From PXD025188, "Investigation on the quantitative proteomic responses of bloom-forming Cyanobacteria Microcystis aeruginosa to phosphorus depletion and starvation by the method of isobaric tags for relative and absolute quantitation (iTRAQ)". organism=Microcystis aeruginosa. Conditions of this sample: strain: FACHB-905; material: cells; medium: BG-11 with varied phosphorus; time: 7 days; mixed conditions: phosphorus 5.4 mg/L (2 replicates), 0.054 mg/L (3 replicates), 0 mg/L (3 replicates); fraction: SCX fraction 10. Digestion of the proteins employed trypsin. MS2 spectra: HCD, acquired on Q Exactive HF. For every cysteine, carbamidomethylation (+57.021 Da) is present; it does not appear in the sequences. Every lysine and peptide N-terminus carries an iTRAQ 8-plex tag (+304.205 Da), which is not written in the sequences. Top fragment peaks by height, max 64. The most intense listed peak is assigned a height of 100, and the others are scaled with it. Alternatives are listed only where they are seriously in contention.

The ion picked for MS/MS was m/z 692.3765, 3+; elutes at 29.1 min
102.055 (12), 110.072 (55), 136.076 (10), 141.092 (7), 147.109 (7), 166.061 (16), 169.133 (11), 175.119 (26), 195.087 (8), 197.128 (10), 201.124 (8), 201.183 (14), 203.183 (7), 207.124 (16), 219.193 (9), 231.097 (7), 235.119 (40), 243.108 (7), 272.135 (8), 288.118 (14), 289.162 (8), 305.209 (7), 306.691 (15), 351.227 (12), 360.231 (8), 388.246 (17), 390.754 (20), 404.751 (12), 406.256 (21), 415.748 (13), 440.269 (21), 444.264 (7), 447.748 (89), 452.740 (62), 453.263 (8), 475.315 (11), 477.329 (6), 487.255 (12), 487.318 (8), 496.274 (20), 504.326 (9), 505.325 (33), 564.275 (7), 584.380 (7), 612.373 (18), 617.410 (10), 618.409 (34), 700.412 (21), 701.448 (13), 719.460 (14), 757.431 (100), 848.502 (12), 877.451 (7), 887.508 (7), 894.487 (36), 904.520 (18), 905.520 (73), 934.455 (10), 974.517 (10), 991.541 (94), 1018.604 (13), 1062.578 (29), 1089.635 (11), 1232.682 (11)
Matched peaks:
y1	175.119
y6	564.275
y10	934.455
b2	475.315
b3	612.373
b3++	306.691
b5++	404.751
b6++	440.269
a3	584.380
imm. H	110.072
imm. Y	136.076
cleaved tag	305.209
Candidate: LGHPVAYVGDVVGTGSSR (0.90)
Monoisotopic mass: 2074.1114 Da
Precursor mass error: -1.8 ppm
Share of listed intensity explained: 16%
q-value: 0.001
From protein: Aconitate hydratase B (MAE_61240, B0JK92)
Location: 220-237
Organism: Microcystis aeruginosa